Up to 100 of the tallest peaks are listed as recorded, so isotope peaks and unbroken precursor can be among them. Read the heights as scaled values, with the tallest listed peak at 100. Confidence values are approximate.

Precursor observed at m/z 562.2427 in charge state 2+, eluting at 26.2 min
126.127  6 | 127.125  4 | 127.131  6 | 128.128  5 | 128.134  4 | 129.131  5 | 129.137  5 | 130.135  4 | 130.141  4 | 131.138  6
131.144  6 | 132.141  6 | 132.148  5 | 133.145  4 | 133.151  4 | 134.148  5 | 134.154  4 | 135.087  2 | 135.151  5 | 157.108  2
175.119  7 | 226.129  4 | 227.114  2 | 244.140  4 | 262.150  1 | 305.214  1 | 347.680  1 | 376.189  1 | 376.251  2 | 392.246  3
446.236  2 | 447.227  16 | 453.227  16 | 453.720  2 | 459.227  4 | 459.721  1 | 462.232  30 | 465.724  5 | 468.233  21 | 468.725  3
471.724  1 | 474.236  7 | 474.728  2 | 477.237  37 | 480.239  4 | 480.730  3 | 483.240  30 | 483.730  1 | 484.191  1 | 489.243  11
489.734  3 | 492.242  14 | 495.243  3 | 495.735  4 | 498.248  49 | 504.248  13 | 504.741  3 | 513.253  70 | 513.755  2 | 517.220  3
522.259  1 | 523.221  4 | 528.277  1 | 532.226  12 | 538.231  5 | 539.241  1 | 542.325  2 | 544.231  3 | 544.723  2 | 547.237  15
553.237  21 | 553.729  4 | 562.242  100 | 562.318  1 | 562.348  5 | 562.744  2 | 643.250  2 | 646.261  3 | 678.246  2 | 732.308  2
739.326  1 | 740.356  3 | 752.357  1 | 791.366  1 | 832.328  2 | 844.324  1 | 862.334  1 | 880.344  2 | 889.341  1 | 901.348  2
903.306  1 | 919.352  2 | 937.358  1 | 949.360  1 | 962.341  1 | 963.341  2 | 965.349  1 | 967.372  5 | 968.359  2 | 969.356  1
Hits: not identified
Measured neutral mass: 1122.471 Da

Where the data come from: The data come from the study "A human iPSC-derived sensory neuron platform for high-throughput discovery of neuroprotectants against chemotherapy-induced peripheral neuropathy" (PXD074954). Taxonomy: Homo sapiens. Conditions of this sample: run type: fraction series; extract: Fe-NTA phosphopeptide enrichment; fraction: 8. The proteins underwent trypsin digestion. Instrument = Orbitrap Ascend; fragmentation = HCD.